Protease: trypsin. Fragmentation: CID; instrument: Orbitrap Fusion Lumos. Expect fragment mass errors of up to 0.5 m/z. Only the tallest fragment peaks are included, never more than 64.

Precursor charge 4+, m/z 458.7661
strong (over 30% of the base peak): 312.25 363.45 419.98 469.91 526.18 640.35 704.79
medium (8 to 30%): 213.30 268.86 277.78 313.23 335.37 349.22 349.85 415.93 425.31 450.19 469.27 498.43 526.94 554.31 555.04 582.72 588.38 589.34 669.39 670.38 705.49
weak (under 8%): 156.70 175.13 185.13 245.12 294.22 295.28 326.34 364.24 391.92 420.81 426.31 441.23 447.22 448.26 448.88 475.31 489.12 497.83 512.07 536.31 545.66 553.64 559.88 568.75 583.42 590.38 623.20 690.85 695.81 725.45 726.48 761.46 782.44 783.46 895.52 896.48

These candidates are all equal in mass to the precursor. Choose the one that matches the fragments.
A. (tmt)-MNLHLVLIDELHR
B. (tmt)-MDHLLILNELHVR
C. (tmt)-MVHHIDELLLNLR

The answer is A.

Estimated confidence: 0.99
Peak identities: 175.13: y1 | 312.25: y2 | 425.31: y3 | 213.30: y3²⁺ | 554.31: y4 | 277.78: y4²⁺ | 669.39: y5 | 335.37: y5²⁺ | 782.44: y6 | 391.92: y6²⁺ | 895.52: y7 | 448.26: y7²⁺ | 497.83: y8²⁺ | 415.93: y10³⁺ | 475.31: b2 | 588.38: b3 | 725.45: b4 | 363.45: b4²⁺ | 419.98: b5²⁺ | 469.27: b6²⁺ | 526.18: b7²⁺ | 582.72: b8²⁺ | 640.35: b9²⁺ | 704.79: b10²⁺ | 294.22: y2-H2O | 536.31: y4-H2O | 426.31: y3 M+1